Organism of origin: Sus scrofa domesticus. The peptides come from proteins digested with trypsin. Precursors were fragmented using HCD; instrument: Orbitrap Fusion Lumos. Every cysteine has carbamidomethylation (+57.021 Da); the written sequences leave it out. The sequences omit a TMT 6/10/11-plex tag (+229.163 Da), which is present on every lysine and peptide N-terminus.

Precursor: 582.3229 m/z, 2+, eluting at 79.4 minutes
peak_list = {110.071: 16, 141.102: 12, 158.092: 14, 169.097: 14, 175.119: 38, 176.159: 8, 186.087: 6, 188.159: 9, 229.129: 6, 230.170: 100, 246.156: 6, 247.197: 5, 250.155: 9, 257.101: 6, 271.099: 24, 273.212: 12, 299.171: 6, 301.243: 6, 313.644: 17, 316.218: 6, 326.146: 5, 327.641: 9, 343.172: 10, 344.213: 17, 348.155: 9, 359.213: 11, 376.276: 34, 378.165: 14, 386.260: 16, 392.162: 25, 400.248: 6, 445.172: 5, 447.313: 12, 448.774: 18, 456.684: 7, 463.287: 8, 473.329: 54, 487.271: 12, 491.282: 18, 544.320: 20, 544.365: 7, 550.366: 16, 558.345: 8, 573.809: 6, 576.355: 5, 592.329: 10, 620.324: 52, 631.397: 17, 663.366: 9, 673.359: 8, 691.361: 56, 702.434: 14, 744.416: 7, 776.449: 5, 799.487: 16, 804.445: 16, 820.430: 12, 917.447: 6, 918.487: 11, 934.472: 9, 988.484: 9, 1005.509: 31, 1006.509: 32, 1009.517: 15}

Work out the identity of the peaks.
175.119: y_1 +R
246.156: y_2 +A
544.320: y_5 +ALN
673.359: y_6 +E
820.430: y_7 +F
344.213: b_1 +N
491.282: b_2 +F
620.324: b_3 +E
691.361: b_4 +A
804.445: b_5 +L
918.487: b_6 +N
158.092: y_1-NH3
229.129: y_2-NH3
343.172: y_3-NH3
316.218: a_1
463.287: a_2
592.329: a_3
663.366: a_4
776.449: a_5
573.809: prec-NH3++
299.171: int. ALN
348.155: int. FEA
230.170: whole tag

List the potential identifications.
NFEALNAR, 0.99

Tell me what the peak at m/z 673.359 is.
Ion: y_6. m/z: 673.359. Corresponds to the last 6 residues (EALNAR), charge 1+.

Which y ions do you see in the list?
y1, y2, y5, y6 and y7.

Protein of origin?
Chromodomain-helicase-DNA-binding protein 4 (CHD4, A0A8D0WRT5), residues 1024 to 1031; the same sequence is also encoded elsewhere (other genes: 13).

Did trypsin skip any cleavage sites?
Missed sites: 0.